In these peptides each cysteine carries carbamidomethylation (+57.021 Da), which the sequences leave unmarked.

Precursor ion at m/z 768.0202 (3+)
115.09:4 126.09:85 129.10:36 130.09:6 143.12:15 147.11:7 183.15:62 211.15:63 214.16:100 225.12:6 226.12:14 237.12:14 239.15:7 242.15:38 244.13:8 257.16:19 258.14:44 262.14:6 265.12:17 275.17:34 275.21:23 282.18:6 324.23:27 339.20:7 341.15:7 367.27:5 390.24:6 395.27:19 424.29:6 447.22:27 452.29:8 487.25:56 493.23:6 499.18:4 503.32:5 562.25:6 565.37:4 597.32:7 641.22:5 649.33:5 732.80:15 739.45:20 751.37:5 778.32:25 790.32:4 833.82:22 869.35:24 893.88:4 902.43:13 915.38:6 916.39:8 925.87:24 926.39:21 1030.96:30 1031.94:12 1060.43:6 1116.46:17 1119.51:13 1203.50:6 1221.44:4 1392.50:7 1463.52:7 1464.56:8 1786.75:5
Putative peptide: [Acetyl]-KAPLLASDSSSSGGSHSEDGDQK
Estimated confidence: moderate, 80%
Alternatives: K[Acetyl]APLLASDSSSSGGSHSEDGDQK (very low, 20%)
Positional isomers that this scan does not fully resolve.
Source protein: Serine/threonine-protein phosphatase 6 regulatory subunit 2 (PPP6R2, O75170) | Measured neutral mass: 2301.039 Da
Identified fragments, taking the likeliest candidate: a2 214.16; int PL 211.15; int PL-CO 183.15; y2-NH3 258.14; b2 242.15; y1-H2O 129.10; y2 275.17; y21 2+ 1030.96; int PLL 324.23; y4 447.22; y7 778.32; y18 2+ 869.35; y17 2+ 833.82; y2-H2O 257.16; int APLL 395.27; y11 1116.46; a1 143.12; y15 2+ 732.80; b4 452.29; y1 147.11; int PLLASD 597.32; b3 339.20; int APL 282.18; y12 1203.50; y5 562.25; y8 915.38; a4 424.29; b2-NH3 225.12; y1-NH3 130.09; y16 2+ 790.32

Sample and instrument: Taxonomy: Homo sapiens. Digested with trypsin. Frag. method: HCD.